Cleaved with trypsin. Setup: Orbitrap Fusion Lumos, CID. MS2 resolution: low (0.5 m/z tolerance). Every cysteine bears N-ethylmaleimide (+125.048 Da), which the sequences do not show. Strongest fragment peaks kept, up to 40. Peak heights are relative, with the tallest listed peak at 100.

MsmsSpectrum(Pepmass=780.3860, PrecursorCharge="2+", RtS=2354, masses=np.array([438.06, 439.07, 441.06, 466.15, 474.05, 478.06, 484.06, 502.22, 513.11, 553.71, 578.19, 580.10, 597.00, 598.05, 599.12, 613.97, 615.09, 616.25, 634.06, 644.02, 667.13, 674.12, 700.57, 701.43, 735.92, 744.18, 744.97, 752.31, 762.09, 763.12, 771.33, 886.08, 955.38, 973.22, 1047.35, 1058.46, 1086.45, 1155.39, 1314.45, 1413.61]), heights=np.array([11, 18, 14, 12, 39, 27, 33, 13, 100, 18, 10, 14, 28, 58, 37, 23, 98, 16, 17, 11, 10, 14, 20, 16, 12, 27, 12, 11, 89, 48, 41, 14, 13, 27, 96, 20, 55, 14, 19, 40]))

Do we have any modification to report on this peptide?
No reportable modification.

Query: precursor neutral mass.
The calculation (m/z − 1.00728) × 2 returns 1558.757 Da.

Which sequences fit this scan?
RIQDMGANSICVK
Probability correct: 99%

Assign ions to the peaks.
474.05 = y3 | 513.11 = b4 | 644.02 = b5 | 674.12 = y5 | 771.33 = p-H2O^2+ | 886.08 = b8 | 955.38 = b9-H2O | 973.22 = b9 | 1047.35 = y9 | 1086.45 = b10 | 1314.45 = b11 | 1413.61 = b12

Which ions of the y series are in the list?
y3, y5 and y9.

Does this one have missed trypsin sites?
The sequence shows 1: after R1.

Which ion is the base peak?
That's b4 at m/z 513.11, in other words the first 4 residues (RIQD), charge 1+.